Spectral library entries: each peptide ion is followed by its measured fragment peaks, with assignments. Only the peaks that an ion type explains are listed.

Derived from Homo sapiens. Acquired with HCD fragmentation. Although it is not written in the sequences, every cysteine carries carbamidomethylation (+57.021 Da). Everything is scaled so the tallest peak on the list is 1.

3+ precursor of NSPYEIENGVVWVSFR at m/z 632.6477
120.08 (0.195) "imm F"
129.10 (0.170) "internal-GV-CO"
136.08 (0.222) "imm Y"
157.10 (0.056) "internal-GV"
158.09 (0.068) "y1-NH3"
159.09 (0.554) "imm W"
172.07 (0.062) "internal-NG"
174.09 (0.339) "a2"
175.12 (0.229) "y1"
202.08 (0.208) "b2"
215.14 (0.065) "internal-EI-CO"
233.13 (0.151) "internal-PY-CO"
243.13 (0.056) "internal-EI"
258.16 (0.180) "internal-VW-CO"
261.12 (0.154) "internal-PY"
286.15 (0.226) "internal-VW"
305.16 (0.074) "y2-NH3"
322.19 (0.081) "y2"
339.17 (0.133) "y5-NH3^2+"
390.16 (0.377) "internal-PYE"
392.19 (0.094) "y3-NH3"
409.22 (0.465) "y3"
503.25 (0.121) "internal-PYEI"
508.29 (0.668) "y4"
574.22 (0.071) "b5-NH3"
591.24 (0.075) "b5"
694.37 (0.988) "y5"
704.32 (0.056) "b6"
793.43 (1.000) "y6"
949.53 (0.094) "y8"
987.41 (0.107) "b9-NH3"
1004.43 (0.122) "b9"
1063.57 (0.061) "y9"
Reliability: firm, 99%

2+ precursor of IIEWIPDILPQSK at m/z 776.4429
129.10 (0.068) "y1-H2O"
147.11 (0.085) "y1"
159.09 (0.080) "imm W"
185.09 (0.034) "internal-PD-CO"
199.18 (0.356) "a2"
213.09 (0.062) "internal-PD"
215.14 (0.033) "internal-IE-CO"
226.12 (0.089) "internal-PQ"
227.17 (0.357) "b2"
234.14 (0.124) "y2"
243.13 (0.071) "internal-IE"
272.17 (0.094) "internal-WI-CO"
288.13 (0.033) "internal-EW-CO"
298.12 (0.030) "internal-EW-H2O"
300.17 (0.039) "internal-WI"
316.13 (0.161) "internal-EW"
326.17 (0.112) "internal-IPD"
356.22 (0.346) "b3"
429.21 (0.175) "internal-IEW"
439.25 (0.036) "internal-IPDI"
441.24 (0.031) "y4-H2O"
449.26 (0.081) "y8^2+"
459.26 (0.858) "y4"
514.30 (0.153) "a4"
542.30 (0.277) "b4"
572.34 (0.083) "y5"
627.38 (0.034) "a5"
655.38 (0.066) "b5"
685.42 (0.080) "y6"
897.50 (1.000) "y8"
1010.58 (0.101) "y9"
1196.66 (0.093) "y10"
1325.71 (0.065) "y11"
Reliability: firm, 99%